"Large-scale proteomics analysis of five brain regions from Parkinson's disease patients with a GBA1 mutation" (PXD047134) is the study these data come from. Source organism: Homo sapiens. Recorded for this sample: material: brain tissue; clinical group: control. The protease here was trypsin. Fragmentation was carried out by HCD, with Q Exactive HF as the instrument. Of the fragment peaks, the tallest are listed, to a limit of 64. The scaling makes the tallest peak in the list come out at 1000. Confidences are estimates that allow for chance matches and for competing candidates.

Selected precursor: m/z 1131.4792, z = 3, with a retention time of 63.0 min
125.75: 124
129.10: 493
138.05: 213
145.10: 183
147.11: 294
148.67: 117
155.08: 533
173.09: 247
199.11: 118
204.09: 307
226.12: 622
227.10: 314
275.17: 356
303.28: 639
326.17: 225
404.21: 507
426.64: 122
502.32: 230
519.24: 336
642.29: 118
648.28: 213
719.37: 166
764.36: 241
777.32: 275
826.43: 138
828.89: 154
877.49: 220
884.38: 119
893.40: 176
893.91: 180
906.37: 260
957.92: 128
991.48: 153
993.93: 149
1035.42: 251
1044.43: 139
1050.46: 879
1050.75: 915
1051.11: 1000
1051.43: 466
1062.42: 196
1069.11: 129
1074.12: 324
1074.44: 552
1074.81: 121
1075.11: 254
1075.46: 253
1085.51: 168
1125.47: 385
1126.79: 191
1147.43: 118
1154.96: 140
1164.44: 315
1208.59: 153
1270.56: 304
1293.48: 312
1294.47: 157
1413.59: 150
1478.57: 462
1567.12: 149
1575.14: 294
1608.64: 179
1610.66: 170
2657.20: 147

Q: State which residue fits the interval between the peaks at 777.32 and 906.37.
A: A residue mass of 129.04, that of glutamate (E), matches the observed gap of 129.05.

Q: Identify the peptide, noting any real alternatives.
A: ATAPEVKEEEGEKEEEEGQEEEEEEDEGAK [secure]

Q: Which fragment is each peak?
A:
b19 2+ 1050.46
b3-H2O 226.12
b2-H2O 155.08
y4 404.21
y1-H2O 129.10
y13 1478.57
p-H2O 3+ 1125.47
y3 275.17
y5 519.24
y28 3+ 1074.12
y10 1164.44
int. PE 227.10
y11 1293.48
b12 1270.56
y27 2+ 1575.14
y1 147.11
y7 777.32
y8 906.37
y9 1035.42
b2 173.09
b14 2+ 764.36
int. PEV 326.17
y6 648.28
a2 145.10
b16 2+ 893.40
y28 2+ 1610.66
b15 2+ 828.89
y20 2+ 1154.96
b8 826.43
b17 2+ 957.92
b16-H2O 2+ 884.38
int. PE-CO 199.11
y10-NH3 1147.43